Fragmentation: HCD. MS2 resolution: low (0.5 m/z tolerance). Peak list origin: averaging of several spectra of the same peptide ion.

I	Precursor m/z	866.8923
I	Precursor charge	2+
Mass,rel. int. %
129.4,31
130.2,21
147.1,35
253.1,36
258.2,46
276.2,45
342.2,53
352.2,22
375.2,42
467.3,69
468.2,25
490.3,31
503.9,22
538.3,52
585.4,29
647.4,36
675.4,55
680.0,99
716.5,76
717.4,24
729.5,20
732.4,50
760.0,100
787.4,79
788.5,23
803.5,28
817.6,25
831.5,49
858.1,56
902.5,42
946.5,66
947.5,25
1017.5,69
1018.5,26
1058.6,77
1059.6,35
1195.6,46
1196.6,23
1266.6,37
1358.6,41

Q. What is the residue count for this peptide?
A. Peptide length = 16 residues.

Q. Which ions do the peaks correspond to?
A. 147.1: y1 +K, 276.2: y2 +E, 375.2: y3 +V, 490.3: y4 +D, 716.5: y6 +PE, 787.4: y7 +A, 902.5: y8 +D, 1058.6: y10 +GV, 1195.6: y11 +H, 1266.6: y12 +A, 760.0: y14^2+ +HD, 817.6: y15^2+ +D, 352.2: b3 +VDH, 467.3: b4 +D, 538.3: b5 +A, 675.4: b6 +H, 732.4: b7 +G, 831.5: b8 +V, 946.5: b9 +D, 1017.5: b10 +A, 1358.6: b13 +PED, 680.0: b13^2+, 729.5: b14^2+ +V, 647.4: a6, 803.5: a8, 858.1: prec-18^2+, 468.2: b4 isotope, 717.4: y6 isotope, 788.5: y7 isotope, 947.5: b9 isotope, 1018.5: b10 isotope, 1059.6: y10 isotope, 1196.6: y11 isotope

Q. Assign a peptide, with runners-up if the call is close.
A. VDHDAHGVDAPEDVEK
Conf.: 99%

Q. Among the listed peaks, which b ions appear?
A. b3, b4, b5, b6, b7, b8, b9, b10, b13 and b14.

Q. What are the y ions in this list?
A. y1, y2, y3, y4, y6, y7, y8, y10, y11, y12, y14 and y15.